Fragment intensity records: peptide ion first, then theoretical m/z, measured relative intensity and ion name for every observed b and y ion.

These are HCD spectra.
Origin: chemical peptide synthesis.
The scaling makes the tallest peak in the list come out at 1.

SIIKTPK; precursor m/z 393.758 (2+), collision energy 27
147.113;0.303 y1
201.123;0.414 b2
244.166;0.335 y2
293.700;0.136 y5^2+
314.207;0.023 b3
345.213;0.242 y3
350.242;0.114 y6^2+
473.308;0.187 y4
543.350;0.049 b5
586.392;1.000 y5

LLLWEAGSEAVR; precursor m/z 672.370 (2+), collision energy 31
175.119;0.257 y1
227.175;1.000 b2
340.259;0.220 b3
502.743;0.100 y9^2+
526.339;0.102 b4
559.285;0.145 y10^2+
561.299;0.088 y5
615.828;0.064 y11^2+
618.321;0.492 y6
689.358;0.584 y7
818.400;0.904 y8
1004.480;0.669 y9
1117.564;0.320 y10

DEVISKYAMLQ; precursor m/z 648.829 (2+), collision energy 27
147.076;0.888 y1
245.077;1.000 b2
260.160;0.394 y2
344.145;0.691 b3
391.201;0.060 y3
418.213;0.004 b7^2+
453.732;0.018 b8^2+
457.229;0.127 b4
462.238;0.020 y4
477.260;0.011 y8^2+
526.794;0.029 y9^2+
544.261;0.041 b5
625.301;0.035 y5
672.356;0.015 b6
753.396;0.088 y6
835.420;0.035 b7
840.428;0.495 y7
906.457;0.138 b8
953.512;0.413 y8
1037.497;0.159 b9
1052.581;0.100 y9
1150.581;0.102 b10

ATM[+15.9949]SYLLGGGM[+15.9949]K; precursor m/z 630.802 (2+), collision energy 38
147.113;0.178 y1
173.092;0.289 b2
294.148;0.167 y2
320.127;0.094 b3
351.170;0.203 y3
407.159;0.069 b4
408.191;0.278 y4
465.213;1.000 y5
570.223;0.022 b5
578.297;0.701 y6
691.381;0.418 y7
854.444;0.162 y8
941.476;0.226 y9
1088.511;0.018 y10

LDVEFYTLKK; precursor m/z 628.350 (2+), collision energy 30
147.113;1.000 y1
229.118;0.961 b2
328.187;0.161 b3
457.229;0.118 b4
514.295;0.651 y8^2+
571.808;0.429 y9^2+
652.403;0.277 y5
799.471;0.609 y6
928.514;0.522 y7
1027.582;0.449 y8
1142.609;0.304 y9